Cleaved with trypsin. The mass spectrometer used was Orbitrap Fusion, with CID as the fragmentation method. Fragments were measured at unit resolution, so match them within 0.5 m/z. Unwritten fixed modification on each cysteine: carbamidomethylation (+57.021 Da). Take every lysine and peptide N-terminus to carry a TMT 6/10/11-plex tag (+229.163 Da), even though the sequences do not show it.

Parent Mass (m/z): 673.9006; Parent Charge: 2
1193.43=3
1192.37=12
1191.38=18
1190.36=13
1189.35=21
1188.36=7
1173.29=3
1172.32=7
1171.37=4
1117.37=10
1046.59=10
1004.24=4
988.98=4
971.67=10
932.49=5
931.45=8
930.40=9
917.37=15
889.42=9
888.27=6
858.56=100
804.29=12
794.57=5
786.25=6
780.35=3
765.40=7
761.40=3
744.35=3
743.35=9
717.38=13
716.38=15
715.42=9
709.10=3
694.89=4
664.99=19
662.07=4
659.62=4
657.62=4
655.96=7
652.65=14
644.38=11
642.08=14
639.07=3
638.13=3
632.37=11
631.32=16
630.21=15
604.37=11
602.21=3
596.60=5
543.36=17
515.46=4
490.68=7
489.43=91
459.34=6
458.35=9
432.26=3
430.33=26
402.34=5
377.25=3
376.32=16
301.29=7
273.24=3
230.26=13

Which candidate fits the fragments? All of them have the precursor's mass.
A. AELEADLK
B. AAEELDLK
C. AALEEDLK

Select A (AELEADLK).

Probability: 0.98
Ion assignments:
a1 273.24
b1 301.29
y1 376.32
y1 iso1 377.25
a2 402.34
b2 430.33
y2 489.43
a3 515.46
b3 543.36
y3 604.37
a4 644.38
precursor-H2O²⁺ 664.99
a5 715.42
b5 743.35
b5 iso1 744.35
y5 804.29
b6 858.56
y6 917.37
b7 971.67
y7 1046.59